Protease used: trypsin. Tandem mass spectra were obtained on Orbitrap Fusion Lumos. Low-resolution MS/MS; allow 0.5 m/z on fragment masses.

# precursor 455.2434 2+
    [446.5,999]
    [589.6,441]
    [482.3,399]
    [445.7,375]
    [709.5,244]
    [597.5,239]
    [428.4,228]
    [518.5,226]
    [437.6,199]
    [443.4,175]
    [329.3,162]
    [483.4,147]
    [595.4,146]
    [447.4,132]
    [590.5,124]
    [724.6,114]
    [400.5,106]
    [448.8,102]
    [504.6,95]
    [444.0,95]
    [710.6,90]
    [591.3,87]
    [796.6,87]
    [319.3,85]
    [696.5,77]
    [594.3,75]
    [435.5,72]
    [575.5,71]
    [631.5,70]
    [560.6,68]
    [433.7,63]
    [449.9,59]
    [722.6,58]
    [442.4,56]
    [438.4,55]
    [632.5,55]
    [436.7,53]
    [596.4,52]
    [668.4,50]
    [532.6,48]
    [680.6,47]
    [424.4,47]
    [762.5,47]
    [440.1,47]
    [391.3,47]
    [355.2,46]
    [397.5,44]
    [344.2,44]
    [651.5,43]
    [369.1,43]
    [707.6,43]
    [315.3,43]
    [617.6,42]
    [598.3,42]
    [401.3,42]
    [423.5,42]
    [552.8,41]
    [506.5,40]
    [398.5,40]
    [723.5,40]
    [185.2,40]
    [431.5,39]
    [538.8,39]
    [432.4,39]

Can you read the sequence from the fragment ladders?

Precursor m/z 455.2434 at 2+ works out to 908.472 Da neutral mass.

Take water plus a proton (19.018) as the start and read the y series from the C-terminus:
y ion 319.3: +300.3 = possibly H + Y, or N + W (order not shown)
y ion 482.3: +163.0 = Y
y ion 595.4: +113.1 = L/I
y ion 709.5: +114.1 = N
y ion 796.6: +87.1 = S
Subtracting the last y ion from MH+: 112.9 = L/I

b ladder as read from the N-terminus, with a proton (1.007) as the base:
b ion 315.3: +314.3 = possibly K/Q + W (order not shown)
b ion 428.4: +113.1 = L/I

From these steps alone: LSNLY[300.3]. L is written for L/I.

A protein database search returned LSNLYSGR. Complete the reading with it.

300.3 Da is SGR, whose residues add up to 300.155.
The whole peptide comes to 908.472 Da, against 908.472 measured.

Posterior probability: 98%
Ion assignments:
446.5 parent-H2O²⁺
482.3 y4
709.5 y6
428.4 b4
483.4 y4 isotope
595.4 y5
710.6 y6 isotope
796.6 y7
319.3 y3
596.4 y5 isotope
315.3 b3